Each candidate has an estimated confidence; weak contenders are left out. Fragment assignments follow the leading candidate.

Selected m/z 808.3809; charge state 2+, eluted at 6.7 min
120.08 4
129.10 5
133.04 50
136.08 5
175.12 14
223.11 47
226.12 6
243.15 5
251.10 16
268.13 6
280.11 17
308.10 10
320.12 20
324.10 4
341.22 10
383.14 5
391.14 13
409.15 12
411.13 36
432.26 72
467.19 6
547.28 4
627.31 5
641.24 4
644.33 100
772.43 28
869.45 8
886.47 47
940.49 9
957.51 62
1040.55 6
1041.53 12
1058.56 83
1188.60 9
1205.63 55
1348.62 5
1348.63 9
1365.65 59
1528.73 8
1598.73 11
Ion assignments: 175.12 -> y1 +R; 432.26 -> y4 +GSI; 547.28 -> y5 +D; 644.33 -> y6 +P; 772.43 -> y7 +K; 886.47 -> y8 +N; 957.51 -> y9 +A; 1058.56 -> y10 +T; 1205.63 -> y11 +F; 1365.65 -> y12 +C[+57.0215]; 1528.73 -> y13 +Y; 251.10 -> b2 +SY; 411.13 -> b3 +C[+57.0215]; 627.31 -> y6-NH3; 869.45 -> y8-NH3; 940.49 -> y9-NH3; 1040.55 -> y10-H2O; 1041.53 -> y10-NH3; 1188.60 -> y11-NH3; 1348.63 -> y12-NH3; 641.24 -> b5-H2O; 223.11 -> a2; 383.14 -> a3; 243.15 -> int. NK; 280.11 -> int. C[+57.0215]F-CO; 308.10 -> int. C[+57.0215]F; 324.10 -> int. YC[+57.0215]; 391.14 -> int. C[+57.0215]FT-H2O; 409.15 -> int. C[+57.0215]FT; 120.08 -> imm(F); 133.04 -> imm(C(cam)); 136.08 -> imm(Y)
Candidate: SYC[+57.0215]FTANKPDGSIR, 0.99
Formula: C69H106N20O23S | Monoisotopic mass: 1614.7460 Da | Mass error: +0.7 ppm | Matched intensity: 92% | Bond coverage: 11 of 13 | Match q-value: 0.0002

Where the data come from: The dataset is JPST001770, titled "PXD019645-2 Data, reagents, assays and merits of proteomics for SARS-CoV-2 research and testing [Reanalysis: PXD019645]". Protein cleavage by trypsin. Tandem mass spectra were obtained on Orbitrap Fusion Lumos.